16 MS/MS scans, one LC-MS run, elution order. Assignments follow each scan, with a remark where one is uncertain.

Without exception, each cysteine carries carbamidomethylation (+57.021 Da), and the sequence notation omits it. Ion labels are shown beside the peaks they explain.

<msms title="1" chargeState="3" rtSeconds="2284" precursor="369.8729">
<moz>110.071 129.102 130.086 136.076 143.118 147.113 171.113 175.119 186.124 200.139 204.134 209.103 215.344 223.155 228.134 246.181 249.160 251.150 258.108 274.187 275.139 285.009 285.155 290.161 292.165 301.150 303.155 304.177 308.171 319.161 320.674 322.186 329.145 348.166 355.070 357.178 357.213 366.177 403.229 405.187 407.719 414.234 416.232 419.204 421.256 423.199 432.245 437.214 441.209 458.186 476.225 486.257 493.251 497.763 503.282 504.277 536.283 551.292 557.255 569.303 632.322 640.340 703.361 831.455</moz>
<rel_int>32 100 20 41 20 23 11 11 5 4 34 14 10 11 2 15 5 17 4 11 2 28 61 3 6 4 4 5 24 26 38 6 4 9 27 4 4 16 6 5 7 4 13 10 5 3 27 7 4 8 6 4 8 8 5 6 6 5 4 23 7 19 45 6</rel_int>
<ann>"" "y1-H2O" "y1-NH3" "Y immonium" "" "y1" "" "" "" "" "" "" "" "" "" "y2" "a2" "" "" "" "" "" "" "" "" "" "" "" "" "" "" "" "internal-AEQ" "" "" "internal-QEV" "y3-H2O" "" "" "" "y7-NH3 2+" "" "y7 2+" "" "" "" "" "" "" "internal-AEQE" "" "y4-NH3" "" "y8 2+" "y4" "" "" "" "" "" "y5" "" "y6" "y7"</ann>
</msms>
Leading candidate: LYKAEQEVK
Confidence: 0.99
Other contenders: nothing close
Calculated monoisotopic mass: 1106.5972 Da; Cleavages seen: 7 of 8; Precursor neutral mass: 1106.597 Da

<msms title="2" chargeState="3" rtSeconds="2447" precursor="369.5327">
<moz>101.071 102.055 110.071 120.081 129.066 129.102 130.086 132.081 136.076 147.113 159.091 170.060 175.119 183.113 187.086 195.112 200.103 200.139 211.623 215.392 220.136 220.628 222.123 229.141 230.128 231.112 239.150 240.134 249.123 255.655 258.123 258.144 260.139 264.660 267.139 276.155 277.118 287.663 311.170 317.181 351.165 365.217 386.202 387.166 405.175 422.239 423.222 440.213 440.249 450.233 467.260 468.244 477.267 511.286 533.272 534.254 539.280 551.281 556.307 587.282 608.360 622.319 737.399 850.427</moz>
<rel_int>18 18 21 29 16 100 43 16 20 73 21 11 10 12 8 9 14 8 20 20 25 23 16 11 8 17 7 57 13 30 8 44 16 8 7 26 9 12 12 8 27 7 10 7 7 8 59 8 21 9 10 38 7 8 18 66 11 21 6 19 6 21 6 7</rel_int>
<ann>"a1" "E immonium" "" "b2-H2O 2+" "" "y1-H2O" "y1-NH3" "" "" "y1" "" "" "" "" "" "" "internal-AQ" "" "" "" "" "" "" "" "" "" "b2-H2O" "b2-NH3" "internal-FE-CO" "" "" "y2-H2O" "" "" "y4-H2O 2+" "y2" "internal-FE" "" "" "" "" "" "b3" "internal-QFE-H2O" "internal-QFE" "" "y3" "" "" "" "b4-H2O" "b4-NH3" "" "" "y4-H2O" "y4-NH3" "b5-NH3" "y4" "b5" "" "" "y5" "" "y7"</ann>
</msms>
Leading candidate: QKEVAQFEK
Confidence: 0.99
Other contenders: nothing close
Calculated monoisotopic mass: 1105.5768 Da; Cleavages seen: 7 of 8; Precursor neutral mass: 1105.576 Da

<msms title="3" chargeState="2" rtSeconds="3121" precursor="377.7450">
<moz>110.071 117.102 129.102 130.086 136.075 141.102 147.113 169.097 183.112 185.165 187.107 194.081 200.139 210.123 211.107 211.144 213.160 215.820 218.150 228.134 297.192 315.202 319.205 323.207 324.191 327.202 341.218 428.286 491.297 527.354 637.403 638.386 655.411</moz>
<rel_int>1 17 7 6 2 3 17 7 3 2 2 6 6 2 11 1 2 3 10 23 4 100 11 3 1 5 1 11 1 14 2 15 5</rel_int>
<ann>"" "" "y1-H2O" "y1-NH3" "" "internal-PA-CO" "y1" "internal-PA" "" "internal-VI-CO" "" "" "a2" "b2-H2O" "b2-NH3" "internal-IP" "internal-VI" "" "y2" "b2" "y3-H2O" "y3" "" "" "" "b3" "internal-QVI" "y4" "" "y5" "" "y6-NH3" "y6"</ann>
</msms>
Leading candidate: VQVIPAK
Confidence: 0.98
Other contenders: nothing close
Calculated monoisotopic mass: 753.4749 Da; Cleavages seen: 6 of 6; Precursor neutral mass: 753.475 Da

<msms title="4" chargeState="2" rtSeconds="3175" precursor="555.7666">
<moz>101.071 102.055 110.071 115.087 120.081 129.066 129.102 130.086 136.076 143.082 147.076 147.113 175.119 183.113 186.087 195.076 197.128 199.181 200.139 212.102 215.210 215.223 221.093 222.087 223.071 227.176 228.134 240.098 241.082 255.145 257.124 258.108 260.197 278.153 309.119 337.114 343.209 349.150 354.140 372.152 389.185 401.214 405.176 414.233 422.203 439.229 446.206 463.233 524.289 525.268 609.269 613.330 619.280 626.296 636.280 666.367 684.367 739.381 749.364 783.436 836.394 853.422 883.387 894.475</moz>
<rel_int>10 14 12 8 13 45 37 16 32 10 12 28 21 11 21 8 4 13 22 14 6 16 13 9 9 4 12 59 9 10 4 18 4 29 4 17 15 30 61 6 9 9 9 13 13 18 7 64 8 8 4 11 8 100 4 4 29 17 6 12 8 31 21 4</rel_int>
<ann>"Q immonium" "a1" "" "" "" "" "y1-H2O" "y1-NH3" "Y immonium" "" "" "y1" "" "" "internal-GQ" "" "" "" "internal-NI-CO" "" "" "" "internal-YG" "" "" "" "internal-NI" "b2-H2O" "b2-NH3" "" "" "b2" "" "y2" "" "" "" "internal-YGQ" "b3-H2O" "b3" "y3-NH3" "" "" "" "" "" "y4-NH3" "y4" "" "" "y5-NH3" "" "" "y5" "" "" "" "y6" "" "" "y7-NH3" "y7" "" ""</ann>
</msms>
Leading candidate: EQNIYGQMK
Confidence: 0.98
Other contenders: nothing close
Calculated monoisotopic mass: 1109.5175 Da; Cleavages seen: 6 of 8; Precursor neutral mass: 1109.519 Da

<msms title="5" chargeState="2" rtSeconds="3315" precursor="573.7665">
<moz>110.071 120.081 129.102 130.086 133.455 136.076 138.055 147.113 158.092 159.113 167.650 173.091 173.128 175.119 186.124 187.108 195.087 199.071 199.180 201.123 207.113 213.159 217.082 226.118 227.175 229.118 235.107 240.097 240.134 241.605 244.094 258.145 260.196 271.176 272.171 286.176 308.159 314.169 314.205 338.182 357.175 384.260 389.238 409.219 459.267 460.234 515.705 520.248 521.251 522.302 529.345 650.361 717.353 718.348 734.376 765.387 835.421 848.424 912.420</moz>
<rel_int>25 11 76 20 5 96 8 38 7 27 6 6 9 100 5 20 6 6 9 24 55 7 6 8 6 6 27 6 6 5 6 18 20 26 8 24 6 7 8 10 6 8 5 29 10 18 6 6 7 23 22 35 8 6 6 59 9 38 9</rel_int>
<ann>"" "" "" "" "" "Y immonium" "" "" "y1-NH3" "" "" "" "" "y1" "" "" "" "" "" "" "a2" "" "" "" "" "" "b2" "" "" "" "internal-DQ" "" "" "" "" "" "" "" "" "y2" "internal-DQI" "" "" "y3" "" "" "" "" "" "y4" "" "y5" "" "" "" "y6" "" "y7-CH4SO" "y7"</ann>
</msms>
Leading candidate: YAM[Oxidation]DQIAYR
Confidence: 0.98
Other contenders: nothing close
Calculated monoisotopic mass: 1145.5175 Da; Cleavages seen: 7 of 8; Precursor neutral mass: 1145.518 Da

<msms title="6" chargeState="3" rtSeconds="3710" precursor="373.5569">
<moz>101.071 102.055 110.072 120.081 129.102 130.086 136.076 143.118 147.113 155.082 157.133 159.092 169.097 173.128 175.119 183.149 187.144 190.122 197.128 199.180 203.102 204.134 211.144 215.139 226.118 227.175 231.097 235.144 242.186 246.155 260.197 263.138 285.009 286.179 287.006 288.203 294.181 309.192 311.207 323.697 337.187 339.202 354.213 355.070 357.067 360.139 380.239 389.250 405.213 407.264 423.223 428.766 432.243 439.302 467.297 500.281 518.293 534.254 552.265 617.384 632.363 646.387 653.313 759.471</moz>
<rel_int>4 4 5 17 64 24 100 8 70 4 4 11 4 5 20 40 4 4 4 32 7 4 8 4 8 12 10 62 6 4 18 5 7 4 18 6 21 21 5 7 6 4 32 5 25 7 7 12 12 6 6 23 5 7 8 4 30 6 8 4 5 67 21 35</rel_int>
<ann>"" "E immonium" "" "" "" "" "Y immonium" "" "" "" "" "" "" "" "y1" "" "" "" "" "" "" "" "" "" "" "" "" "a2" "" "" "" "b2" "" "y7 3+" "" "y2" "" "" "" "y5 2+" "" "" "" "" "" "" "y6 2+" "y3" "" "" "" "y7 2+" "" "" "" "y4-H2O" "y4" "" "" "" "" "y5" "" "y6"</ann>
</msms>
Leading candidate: YVPLKETLR
Confidence: 0.98
Other contenders: nothing close
Calculated monoisotopic mass: 1117.6495 Da; Cleavages seen: 7 of 8; Precursor neutral mass: 1117.649 Da

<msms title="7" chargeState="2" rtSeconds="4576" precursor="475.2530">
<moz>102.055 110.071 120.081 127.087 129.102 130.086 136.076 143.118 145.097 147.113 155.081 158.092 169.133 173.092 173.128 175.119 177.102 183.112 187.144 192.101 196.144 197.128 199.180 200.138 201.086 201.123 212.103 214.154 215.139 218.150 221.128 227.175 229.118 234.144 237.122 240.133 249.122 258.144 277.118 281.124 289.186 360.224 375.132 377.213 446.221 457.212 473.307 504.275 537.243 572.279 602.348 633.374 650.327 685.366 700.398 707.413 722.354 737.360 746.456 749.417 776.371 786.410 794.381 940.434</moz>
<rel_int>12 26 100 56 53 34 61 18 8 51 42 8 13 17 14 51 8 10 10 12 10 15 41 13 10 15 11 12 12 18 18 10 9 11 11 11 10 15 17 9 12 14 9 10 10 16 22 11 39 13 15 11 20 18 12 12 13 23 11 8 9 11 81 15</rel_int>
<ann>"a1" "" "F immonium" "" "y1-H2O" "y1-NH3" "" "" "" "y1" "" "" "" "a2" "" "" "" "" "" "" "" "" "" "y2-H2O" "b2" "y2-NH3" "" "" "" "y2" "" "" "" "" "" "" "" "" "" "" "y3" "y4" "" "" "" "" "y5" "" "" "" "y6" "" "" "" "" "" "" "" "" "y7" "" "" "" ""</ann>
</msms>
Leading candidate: EAFELAAAK
Confidence: 0.98
Other contenders: nothing close
Calculated monoisotopic mass: 948.4916 Da; Cleavages seen: 7 of 8; Precursor neutral mass: 948.491 Da

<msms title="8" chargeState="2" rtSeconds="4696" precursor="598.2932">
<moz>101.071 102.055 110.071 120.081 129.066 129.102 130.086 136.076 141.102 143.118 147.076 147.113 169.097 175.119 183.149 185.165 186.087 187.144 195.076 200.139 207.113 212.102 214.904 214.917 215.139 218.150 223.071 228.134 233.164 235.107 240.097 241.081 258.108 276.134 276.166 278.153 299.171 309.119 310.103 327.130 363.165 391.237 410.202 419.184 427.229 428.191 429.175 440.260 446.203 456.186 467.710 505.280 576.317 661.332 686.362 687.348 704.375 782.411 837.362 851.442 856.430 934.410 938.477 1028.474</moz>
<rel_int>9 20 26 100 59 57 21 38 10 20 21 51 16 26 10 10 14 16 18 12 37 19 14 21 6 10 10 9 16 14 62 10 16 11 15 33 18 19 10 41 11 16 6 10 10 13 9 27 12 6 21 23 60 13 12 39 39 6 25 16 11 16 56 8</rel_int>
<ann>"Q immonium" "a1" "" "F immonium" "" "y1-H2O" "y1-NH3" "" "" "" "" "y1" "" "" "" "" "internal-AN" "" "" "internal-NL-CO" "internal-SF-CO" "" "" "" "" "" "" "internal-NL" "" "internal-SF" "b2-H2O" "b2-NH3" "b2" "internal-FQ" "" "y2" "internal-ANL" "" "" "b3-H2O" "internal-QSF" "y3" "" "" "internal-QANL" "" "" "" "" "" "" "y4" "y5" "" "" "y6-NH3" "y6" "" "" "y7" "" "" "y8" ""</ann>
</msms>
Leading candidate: EQSFQANLMK
Confidence: 0.99
Other contenders: nothing close
Calculated monoisotopic mass: 1194.5703 Da; Cleavages seen: 8 of 9; Precursor neutral mass: 1194.572 Da

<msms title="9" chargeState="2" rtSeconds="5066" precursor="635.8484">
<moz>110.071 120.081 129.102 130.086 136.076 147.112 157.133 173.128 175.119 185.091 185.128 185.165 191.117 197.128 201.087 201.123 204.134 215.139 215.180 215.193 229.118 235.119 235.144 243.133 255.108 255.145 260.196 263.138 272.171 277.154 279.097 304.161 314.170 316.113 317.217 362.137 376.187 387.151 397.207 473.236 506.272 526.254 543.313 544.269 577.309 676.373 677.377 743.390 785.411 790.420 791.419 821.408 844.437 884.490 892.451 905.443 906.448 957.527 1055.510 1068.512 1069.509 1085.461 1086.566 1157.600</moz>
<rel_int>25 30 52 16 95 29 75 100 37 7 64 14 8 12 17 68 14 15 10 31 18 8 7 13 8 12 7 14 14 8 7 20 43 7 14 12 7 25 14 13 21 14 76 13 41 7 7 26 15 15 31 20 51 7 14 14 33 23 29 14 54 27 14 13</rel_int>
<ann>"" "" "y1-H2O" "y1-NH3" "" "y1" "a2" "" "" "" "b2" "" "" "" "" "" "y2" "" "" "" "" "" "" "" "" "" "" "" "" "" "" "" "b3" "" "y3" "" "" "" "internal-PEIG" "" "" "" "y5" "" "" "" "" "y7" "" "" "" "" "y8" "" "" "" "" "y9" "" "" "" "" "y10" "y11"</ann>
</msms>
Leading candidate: IAEITAEPEIGK
Confidence: 0.99
Other contenders: nothing close
Calculated monoisotopic mass: 1269.6816 Da; Cleavages seen: 9 of 11; Precursor neutral mass: 1269.682 Da

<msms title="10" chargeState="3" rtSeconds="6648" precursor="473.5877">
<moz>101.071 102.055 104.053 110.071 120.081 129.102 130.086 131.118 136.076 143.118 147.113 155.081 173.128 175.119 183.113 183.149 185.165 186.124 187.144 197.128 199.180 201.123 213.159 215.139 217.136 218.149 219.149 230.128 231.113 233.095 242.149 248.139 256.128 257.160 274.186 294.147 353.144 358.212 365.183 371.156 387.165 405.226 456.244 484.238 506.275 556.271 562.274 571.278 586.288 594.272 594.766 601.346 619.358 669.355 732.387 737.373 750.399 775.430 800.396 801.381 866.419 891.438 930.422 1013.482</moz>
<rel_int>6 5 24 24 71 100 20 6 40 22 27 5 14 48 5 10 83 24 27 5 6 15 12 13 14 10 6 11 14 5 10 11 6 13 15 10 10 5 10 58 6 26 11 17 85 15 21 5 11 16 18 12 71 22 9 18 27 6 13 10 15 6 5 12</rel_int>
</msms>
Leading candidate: not identified
Precursor neutral mass: 1417.741 Da

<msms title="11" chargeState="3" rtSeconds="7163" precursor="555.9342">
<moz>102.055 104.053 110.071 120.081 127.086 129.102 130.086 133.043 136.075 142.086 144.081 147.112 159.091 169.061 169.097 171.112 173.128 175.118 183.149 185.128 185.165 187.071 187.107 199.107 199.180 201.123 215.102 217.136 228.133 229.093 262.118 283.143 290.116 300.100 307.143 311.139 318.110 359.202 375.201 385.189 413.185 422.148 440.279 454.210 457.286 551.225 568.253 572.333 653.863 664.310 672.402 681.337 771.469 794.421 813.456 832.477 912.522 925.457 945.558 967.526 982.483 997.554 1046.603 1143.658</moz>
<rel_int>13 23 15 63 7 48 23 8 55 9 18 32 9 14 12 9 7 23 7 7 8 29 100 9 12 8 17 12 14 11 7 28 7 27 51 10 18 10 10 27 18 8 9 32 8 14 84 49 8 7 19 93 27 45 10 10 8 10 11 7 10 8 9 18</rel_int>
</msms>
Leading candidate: not identified
Precursor neutral mass: 1664.781 Da

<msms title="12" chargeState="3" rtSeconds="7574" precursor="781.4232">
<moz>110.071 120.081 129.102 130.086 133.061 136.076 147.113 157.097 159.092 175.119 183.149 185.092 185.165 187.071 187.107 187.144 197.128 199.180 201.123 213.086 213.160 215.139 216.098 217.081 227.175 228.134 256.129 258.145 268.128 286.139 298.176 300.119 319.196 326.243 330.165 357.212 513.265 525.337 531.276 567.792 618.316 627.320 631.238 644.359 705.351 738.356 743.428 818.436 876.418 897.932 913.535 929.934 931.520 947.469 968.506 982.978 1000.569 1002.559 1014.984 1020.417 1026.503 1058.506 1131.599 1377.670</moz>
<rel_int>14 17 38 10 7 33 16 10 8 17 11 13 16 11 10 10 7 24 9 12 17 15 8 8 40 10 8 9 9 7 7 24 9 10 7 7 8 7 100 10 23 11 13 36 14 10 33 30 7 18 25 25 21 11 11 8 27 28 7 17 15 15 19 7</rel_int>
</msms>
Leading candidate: not identified
Precursor neutral mass: 2341.248 Da

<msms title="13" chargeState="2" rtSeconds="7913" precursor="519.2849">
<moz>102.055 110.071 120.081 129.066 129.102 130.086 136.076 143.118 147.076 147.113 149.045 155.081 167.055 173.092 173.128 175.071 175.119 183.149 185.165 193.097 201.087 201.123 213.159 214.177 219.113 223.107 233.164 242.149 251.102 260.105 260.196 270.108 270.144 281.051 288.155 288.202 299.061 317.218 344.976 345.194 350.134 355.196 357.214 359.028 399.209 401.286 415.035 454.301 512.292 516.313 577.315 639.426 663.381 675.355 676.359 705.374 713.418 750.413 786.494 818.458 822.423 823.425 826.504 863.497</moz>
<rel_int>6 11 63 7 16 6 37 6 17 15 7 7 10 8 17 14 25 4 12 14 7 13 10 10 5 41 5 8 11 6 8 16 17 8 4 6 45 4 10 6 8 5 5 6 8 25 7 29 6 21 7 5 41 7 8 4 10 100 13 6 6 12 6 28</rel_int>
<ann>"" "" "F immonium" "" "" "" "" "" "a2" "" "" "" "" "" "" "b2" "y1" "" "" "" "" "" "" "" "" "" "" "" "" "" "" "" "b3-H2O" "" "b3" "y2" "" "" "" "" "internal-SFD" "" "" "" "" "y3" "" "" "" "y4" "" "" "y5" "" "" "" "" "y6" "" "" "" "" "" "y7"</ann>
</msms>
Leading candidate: SSLSFDLLR
Confidence: 0.98
Other contenders: nothing close
Calculated monoisotopic mass: 1036.5553 Da; Cleavages seen: 7 of 8; Precursor neutral mass: 1036.555 Da
Likely co-fragmented peptide: EAFPGDIFYLHSR [z=3] - b2 201.087, y3 399.209, y4 512.292, y5 675.355, y6 822.423

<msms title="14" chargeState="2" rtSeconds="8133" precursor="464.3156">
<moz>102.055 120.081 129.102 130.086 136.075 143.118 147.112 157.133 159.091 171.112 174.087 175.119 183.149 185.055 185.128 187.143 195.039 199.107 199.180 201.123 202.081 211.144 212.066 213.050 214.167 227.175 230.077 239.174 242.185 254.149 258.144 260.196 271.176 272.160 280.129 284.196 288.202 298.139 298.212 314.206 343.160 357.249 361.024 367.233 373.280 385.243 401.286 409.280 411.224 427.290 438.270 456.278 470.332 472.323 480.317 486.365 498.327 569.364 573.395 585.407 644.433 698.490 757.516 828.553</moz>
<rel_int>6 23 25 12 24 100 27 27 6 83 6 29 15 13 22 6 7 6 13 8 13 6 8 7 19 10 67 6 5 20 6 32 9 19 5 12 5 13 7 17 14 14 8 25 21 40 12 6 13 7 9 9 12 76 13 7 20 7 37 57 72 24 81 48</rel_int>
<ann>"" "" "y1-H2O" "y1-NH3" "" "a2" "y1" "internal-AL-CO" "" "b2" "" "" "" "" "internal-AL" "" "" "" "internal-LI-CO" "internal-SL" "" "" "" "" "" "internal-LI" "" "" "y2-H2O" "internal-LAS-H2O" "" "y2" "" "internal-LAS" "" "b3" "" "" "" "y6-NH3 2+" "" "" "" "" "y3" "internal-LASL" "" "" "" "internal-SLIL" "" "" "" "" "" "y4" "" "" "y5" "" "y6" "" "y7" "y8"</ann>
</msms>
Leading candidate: VALASLILK
Confidence: 0.99
Other contenders: nothing close
Calculated monoisotopic mass: 926.6165 Da; Cleavages seen: 8 of 8; Precursor neutral mass: 926.617 Da

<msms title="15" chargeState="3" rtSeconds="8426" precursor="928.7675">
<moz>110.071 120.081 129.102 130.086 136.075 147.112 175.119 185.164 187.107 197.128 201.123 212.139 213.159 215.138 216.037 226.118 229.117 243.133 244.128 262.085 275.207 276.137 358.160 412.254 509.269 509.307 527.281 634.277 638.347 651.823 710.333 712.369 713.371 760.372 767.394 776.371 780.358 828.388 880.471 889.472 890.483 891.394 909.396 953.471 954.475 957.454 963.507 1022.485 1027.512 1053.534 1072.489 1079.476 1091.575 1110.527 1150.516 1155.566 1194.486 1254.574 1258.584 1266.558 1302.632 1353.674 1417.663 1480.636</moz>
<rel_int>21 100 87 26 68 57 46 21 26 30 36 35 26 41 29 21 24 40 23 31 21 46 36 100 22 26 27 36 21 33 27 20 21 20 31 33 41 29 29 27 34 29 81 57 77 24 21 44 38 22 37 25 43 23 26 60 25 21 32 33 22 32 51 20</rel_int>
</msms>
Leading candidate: no reliable match
Precursor neutral mass: 2783.281 Da

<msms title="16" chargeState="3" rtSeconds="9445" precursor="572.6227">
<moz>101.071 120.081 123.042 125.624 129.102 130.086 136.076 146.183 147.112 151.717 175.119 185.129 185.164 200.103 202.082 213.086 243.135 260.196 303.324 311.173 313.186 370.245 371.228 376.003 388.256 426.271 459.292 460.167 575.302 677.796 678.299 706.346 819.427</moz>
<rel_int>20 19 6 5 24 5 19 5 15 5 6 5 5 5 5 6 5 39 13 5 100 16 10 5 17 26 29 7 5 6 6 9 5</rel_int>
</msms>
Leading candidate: no reliable match
Precursor neutral mass: 1714.846 Da

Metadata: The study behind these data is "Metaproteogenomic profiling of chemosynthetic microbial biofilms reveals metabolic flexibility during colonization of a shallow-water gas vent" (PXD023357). The sample: organism: microbial mat metagenome (Epsilon- and Gammaproteobacteria); material: filamentous microbial biofilm; setting: shallow-water marine gas vent, about 3 m depth; extract: total protein, Laemmli buffer and urea, in-gel trypsin digest; method: label-free nanoLC-MS/MS, C18, Q Exactive HF, data-dependent acquisition. The digest was prepared with trypsin.